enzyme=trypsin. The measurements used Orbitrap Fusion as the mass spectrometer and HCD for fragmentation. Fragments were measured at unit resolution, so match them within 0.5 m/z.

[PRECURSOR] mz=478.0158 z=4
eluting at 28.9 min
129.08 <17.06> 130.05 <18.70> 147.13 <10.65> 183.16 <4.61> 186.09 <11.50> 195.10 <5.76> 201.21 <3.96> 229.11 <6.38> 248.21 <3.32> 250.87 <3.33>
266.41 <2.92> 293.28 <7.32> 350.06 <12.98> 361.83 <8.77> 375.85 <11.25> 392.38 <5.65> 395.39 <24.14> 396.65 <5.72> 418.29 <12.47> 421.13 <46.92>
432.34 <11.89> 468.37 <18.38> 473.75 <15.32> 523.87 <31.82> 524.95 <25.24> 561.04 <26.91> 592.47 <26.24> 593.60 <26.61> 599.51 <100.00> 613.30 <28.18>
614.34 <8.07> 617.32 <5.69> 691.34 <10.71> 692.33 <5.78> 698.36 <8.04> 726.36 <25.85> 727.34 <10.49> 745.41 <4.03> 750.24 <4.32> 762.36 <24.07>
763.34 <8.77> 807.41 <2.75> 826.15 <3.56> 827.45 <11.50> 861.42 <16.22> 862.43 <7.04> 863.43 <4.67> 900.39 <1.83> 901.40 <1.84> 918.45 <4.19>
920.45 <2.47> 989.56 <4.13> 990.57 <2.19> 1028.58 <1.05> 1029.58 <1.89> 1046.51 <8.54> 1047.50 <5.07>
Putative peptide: IDDRLIHGQVATRWTK (0.99)
Mods: none | Calculated monoisotopic mass: 1908.0330 Da | Intensity explained: 66% | Bond coverage: 11 of 15 | Measured neutral mass: 1908.034 Da | Stretches of unproven order: D3-L5, T12-W14
Fragment matches: y1-H2O (129.08), y1-NH3 (130.05), y1 (147.13), a2 (201.21), b2 (229.11), y2 (248.21), y10(3+) (395.39), b7(2+) (432.34), p-H2O(4+) (473.75), y9(2+) (523.87), y14(3+) (561.04), y10(2+) (592.47), y15(3+) (599.51), b5 (613.30), b5 iso1 (614.34), y5 (691.34), y5 iso1 (692.33), a6 (698.36), b6 (726.36), b6 iso1 (727.34), y6-NH3 (745.41), y6 (762.36), y6 iso1 (763.34), y7 (861.42), y7 iso1 (862.43), b7 (863.43), b8 (920.45), y8 (989.56), y8 iso1 (990.57), y9 (1046.51), y9 iso1 (1047.50)